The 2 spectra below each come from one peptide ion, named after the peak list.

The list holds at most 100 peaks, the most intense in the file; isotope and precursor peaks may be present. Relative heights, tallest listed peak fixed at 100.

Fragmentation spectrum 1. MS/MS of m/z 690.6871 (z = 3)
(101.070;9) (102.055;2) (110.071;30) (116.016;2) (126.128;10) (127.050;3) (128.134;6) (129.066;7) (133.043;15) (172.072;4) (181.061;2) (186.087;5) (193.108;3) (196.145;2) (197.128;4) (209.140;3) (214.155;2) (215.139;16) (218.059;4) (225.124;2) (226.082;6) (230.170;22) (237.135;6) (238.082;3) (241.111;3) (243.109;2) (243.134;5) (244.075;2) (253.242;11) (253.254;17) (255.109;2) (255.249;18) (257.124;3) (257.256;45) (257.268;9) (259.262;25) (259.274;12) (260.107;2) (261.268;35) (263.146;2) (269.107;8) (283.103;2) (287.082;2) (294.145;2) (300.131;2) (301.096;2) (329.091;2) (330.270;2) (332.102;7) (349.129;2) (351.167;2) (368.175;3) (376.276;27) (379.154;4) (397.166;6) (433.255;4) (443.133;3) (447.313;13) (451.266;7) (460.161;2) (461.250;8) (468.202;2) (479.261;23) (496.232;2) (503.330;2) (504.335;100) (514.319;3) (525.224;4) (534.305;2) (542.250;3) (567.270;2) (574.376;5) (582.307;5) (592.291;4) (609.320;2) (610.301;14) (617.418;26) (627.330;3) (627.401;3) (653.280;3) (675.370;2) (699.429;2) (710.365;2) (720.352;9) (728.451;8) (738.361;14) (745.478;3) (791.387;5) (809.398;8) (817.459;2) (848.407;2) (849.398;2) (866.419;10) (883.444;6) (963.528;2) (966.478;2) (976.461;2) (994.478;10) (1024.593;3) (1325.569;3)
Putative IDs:
- EIVHMQAGQC(cam)GNQIGAK(tmt) 99%
Calculated mass: 2069.0349 Da
Interpreted peaks: 101.07: imm(Q), 102.06: a1, 110.07: imm(H), 126.13: reporter, 128.13: reporter, 129.07: int. AG, 133.04: imm(C(cam)), 172.07: int. GN, 186.09: int. GQ, 209.14: int. VH-CO, 215.14: a2, 218.06: int. C(cam)G, 225.12: b2-H2O, 230.17: tag ion, 237.14: int. VH, 241.11: int. HM-CO, 243.11: int. NQ, 243.13: b2, 257.12: int. QAG, 260.11: int. MQ, 269.11: int. HM, 300.13: int. GNQ, 332.10: int. C(cam)GN, 368.18: int. VHM, 376.28: y1, 397.17: int. HMQ, 447.31: y2, 451.27: a4, 460.16: int. QC(cam)GN, 461.25: b4-H2O, 468.20: int. HMQA, 479.26: b4, 496.23: int. VHMQ, 504.34: y3, 582.31: a5, 592.29: b5-H2O, 610.30: b5, 617.42: y4, 710.37: a6, 720.35: b6-H2O, 728.45: y5-NH3, 738.36: b6, 745.48: y5, 791.39: b7-H2O, 809.40: b7, 848.41: b8-H2O, 849.40: b8-NH3, 866.42: b8, 966.48: a9, 976.46: b9-H2O, 994.48: b9, 1325.57: b12

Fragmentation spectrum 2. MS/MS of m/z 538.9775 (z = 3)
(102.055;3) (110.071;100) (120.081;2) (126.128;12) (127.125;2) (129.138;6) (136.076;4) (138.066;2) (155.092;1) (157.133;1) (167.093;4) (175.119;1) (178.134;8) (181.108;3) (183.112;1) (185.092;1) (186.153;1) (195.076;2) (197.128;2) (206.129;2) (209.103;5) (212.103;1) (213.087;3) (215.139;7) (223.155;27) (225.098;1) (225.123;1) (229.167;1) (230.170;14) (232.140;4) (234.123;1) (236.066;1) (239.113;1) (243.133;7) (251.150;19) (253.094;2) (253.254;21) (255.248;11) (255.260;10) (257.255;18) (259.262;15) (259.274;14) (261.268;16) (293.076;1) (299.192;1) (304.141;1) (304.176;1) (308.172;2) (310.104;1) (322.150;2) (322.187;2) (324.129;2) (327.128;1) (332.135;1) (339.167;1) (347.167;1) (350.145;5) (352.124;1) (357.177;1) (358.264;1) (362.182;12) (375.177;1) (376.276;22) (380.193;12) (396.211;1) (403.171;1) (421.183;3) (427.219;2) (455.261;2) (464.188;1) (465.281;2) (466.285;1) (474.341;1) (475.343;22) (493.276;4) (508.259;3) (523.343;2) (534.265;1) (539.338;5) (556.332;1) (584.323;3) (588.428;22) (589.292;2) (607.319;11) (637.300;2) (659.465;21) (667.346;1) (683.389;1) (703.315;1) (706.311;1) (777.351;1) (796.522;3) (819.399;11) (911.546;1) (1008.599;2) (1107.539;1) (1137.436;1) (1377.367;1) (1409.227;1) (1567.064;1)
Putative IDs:
- HLEINPDHAIVK(tmt) 99%
Calculated mass: 1613.9092 Da
Interpreted peaks: 102.06: imm(E), 110.07: imm(H), 126.13: reporter, 127.13: reporter, 129.14: reporter, 181.11: int. HA-CO, 185.09: int. PD-CO, 209.10: int. HA, 212.10: int. NP, 213.09: int. PD, 215.14: int. LE-CO, 223.16: a2, 225.10: int. DH-CO, 225.12: int. LE-H2O, 230.17: tag ion, 243.13: int. LE, 251.15: b2, 253.09: int. DH, 322.19: int. HAI, 324.13: int. DHA, 327.13: int. NPD, 339.17: int. EIN-H2O, 350.15: int. PDH, 357.18: int. EIN, 358.26: y1-H2O, 362.18: b3-H2O, 376.28: y1, 380.19: b3, 421.18: int. PDHA, 464.19: int. NPDH, 465.28: a4, 466.29: a4 13C, 475.34: y2, 493.28: b4, 534.27: int. PDHAI, 588.43: y3, 607.32: b5, 659.47: y4, 796.52: y5, 819.40: b7, 911.55: y6, 1008.60: y7

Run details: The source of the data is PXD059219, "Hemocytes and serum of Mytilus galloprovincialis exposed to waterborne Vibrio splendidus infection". Organism of origin: Mytilus galloprovincialis. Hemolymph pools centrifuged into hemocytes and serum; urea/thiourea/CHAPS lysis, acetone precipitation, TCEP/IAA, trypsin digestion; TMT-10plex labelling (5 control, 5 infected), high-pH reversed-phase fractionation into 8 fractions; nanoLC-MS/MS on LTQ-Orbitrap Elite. Recorded for this sample: run type: fraction series; material: hemocytes; tmt mix: 5 control and 5 Vibrio splendidus infected pools; fraction: high pH fraction 3. The sample was digested using trypsin. Data acquired on LTQ Orbitrap Elite.